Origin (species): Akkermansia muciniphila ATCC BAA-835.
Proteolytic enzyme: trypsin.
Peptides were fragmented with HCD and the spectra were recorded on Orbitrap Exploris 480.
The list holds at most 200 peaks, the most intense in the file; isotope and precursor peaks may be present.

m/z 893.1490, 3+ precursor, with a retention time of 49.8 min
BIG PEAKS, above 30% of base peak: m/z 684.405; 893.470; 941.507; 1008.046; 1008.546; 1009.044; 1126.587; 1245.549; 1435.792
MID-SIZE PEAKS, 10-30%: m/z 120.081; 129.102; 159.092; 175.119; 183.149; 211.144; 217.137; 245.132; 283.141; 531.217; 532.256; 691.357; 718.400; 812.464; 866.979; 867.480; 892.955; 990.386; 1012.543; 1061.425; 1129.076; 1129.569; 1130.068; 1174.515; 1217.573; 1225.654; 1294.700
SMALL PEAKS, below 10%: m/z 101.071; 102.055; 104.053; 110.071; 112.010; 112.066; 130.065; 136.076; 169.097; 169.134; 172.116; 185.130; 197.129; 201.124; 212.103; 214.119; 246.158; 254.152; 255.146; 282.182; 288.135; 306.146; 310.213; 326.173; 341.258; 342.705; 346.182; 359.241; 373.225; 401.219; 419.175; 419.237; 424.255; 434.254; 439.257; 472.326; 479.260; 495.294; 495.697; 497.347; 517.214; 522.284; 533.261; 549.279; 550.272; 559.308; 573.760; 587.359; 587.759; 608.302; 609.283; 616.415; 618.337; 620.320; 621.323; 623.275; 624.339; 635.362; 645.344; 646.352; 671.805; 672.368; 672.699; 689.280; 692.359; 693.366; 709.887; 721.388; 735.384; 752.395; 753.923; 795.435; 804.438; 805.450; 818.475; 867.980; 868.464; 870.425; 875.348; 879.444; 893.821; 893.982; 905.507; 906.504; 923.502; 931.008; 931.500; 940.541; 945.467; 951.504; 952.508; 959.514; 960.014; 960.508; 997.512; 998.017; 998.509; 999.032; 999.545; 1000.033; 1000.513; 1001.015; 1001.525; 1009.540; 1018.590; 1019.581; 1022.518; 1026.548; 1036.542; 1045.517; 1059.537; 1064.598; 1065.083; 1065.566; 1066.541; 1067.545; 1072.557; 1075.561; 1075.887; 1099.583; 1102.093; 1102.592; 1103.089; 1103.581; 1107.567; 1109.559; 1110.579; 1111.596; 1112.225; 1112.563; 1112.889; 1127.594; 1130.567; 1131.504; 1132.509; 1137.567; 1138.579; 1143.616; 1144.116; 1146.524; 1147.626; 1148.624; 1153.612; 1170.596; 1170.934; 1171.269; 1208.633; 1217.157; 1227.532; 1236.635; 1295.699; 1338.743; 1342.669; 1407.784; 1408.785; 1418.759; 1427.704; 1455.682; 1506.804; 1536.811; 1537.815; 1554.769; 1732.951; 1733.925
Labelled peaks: 175.12 (y1 +R) | 616.42 (y5) | 818.48 (y7 +SD) | 905.51 (y8 +S) | 1018.59 (y9 +L) | 1147.63 (y10 +E) | 1294.70 (y11 +F) | 1407.78 (y12 +L) | 1732.95 (y15 +PVE) | 866.98 (y15²⁺) | 931.01 (y17²⁺ +GA) | 959.51 (y18²⁺ +G) | 1008.05 (y19²⁺ +P) | 1143.62 (y22²⁺ +GTL) | 1217.16 (y23²⁺ +F) | 245.13 (b2 +MI) | 550.27 (b5 +FGT) | 999.03 (y19-H2O²⁺) | 1208.63 (y23-NH3²⁺) | 532.26 (b5-H2O) | 645.34 (b6-H2O) | 217.14 (a2) | 212.10 (PGG internal) | 283.14 (PGGA internal) | 288.14 (FGT-H2O internal) | 306.15 (FGT internal) | 326.17 (PVE internal) | 439.26 (PVEL internal) | 479.26 (PGGAPV internal) | 102.06 (imm. E) | 104.05 (imm. M) | 120.08 (imm. F) | 533.26 (b5-H2O isotope) | 646.35 (b6-H2O isotope) | 867.48 (y15²⁺ isotope) | 867.98 (y15²⁺ 2nd isotope) | 906.50 (y8 isotope) | 960.01 (y18²⁺ isotope) | 960.51 (y18²⁺ 2nd isotope) | 1008.55 (y19²⁺ isotope) | 1009.04 (y19²⁺ 2nd isotope) | 1009.54 (y19²⁺ 3rd isotope) | 1144.12 (y22²⁺ isotope) | 1148.62 (y10 isotope) | 1295.70 (y11 isotope) | 1408.79 (y12 isotope)
Sequence: MIFGTLPGGAPVELFELSSDKLTVR - confident
PTMs: none
Calculated monoisotopic mass: 2676.4197 Da
Precursor mass error: +2.1 ppm
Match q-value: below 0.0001
Source protein: Aldose 1-epimerase (Amuc_1309, B2URP8)
Location: 1-25
Measured neutral mass: 2676.425 Da
Residues the ladder does not order: M1-I2, G4-T5, G9-A10, P11-E13, S19-D20, K21-V24
Likely also present: ECRNWWDALAPIVNAEQPDLIAR, charge 3, m/z 894.12; its peaks: 246.16 (y2) | 359.24 (y3) | 472.33 (y4) | 684.41 (y6) | 689.28 (b5) | 812.46 (y7) | 941.51 (y8) | 990.39 (b7) | 1012.54 (y9) | 1061.43 (b8) | 1126.59 (y10) | 1174.52 (b9) | 1225.65 (y11) | 1245.55 (b10) | 1338.74 (y12) | 1435.79 (y13) | 1455.68 (b12)